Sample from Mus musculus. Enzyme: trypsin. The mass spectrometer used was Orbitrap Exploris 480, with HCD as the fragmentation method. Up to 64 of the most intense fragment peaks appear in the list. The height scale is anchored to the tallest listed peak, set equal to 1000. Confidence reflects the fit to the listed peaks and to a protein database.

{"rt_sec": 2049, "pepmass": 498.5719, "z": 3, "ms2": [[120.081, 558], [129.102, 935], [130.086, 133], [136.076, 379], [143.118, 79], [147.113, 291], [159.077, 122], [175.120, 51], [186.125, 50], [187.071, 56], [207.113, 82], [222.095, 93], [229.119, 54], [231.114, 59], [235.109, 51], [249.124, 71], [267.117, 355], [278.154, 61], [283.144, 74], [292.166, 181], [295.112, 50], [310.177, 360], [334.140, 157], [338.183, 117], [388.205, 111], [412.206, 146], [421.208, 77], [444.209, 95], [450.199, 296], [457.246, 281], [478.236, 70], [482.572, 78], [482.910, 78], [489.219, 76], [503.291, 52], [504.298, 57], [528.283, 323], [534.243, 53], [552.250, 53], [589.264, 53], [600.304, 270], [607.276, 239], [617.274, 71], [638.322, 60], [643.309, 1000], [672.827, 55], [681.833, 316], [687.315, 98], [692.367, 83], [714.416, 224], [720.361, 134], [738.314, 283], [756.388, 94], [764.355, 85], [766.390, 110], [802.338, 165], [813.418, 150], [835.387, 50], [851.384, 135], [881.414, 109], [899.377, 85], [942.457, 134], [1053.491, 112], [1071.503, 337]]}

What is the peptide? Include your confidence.
MYKEEGLN(deam)AFYK (almost certain)

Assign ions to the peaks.
Imm-F 120.081, y1-H2O 129.102, y1-NH3 130.086, Imm-Y 136.076, y1 147.113, internal EG-CO 159.077, internal EG 187.071, internal LN(deam) 229.119, a2 267.117, y2-H2O 292.166, b2 295.112, y2 310.177, internal N(deam)AF 334.140, internal YKE 421.208, internal KEEG 444.209, y3 457.246, y4 528.283, b4-H2O 534.243, b4 552.250, y10++ 600.304, y5 643.309, y11-H2O++ 672.827, y11++ 681.833, b6 738.314, y6 756.388, y7 813.418, y8 942.457, y9-H2O 1053.491, y9 1071.503

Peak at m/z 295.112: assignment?
Assignment for m/z 295.112: b2, i.e. the first 2 residues (MY), charge 1+.

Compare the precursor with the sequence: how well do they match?
Against the calculated m/z of 498.5709, the error is +2.0 ppm.

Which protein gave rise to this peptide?
Solute carrier family 25 member 3 (Slc25a3, Q8VEM8), residues 202 to 213.

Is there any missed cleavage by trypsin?
Yes; the enzyme missed 1, after K3.